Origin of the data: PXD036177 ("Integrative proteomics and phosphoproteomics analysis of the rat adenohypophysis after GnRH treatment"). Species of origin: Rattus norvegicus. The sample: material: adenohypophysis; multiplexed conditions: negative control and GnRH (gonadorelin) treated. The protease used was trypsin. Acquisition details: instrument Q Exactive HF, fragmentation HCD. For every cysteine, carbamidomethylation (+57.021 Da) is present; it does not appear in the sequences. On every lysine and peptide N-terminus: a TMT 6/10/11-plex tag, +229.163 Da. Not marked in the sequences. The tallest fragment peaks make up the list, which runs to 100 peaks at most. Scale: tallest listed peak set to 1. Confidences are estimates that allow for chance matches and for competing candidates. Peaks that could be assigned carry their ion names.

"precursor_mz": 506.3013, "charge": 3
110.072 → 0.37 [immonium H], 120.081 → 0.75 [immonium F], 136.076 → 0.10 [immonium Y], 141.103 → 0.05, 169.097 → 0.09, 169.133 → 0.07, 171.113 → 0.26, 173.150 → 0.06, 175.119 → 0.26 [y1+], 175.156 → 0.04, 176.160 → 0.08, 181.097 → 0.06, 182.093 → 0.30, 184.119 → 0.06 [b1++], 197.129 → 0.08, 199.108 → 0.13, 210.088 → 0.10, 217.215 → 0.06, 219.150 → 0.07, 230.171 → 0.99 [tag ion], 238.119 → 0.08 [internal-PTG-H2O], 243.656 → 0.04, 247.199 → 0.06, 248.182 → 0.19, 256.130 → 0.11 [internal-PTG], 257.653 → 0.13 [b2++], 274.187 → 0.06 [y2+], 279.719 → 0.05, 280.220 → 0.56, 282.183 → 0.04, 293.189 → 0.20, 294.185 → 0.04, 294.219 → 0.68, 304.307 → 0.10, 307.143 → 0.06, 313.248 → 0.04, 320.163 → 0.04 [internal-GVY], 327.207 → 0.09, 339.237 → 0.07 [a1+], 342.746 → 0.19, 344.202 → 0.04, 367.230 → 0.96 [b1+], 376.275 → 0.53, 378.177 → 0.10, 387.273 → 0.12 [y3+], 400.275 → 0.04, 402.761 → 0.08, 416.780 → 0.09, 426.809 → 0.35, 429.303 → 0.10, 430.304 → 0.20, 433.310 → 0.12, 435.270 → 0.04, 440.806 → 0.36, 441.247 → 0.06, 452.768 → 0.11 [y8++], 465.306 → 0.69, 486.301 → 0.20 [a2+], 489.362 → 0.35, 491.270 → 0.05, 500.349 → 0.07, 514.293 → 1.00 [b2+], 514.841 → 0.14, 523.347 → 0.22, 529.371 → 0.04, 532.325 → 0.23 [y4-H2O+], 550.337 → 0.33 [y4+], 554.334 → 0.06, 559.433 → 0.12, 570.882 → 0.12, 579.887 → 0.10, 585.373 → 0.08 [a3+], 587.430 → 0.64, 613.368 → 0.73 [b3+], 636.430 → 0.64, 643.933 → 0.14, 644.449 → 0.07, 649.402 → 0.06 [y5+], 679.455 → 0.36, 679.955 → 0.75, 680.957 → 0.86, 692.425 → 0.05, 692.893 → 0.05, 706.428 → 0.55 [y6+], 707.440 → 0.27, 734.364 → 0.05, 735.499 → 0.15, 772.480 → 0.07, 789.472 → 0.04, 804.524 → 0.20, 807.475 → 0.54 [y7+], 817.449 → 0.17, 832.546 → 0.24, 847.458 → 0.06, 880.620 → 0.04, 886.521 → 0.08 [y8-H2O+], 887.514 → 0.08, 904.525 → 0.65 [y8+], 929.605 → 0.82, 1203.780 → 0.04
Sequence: HFVPTGVYIVR
Est. probability: 99%
Competing matches: none in contention
Chemical formula: C70[13C]4H114N17[15N]O16
Monoisotopic mass: 1515.8765 Da
Intensity explained: 39%
Backbone bonds with an ion: 10 of 10
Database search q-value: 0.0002
From protein: Cap-specific mRNA (nucleoside-2'-O-)-methyltransferase 1 (Cmtr1, Q5U2Z5)
Location: 741-751
Protein's organism: Rattus norvegicus
Another precursor seems to contribute: KPPVFLK/3 at m/z 506.01, with y1+ 376.275, y2+ 489.362, y3+ 636.430, y4+ 735.499, y5+ 832.546, y6+ 929.605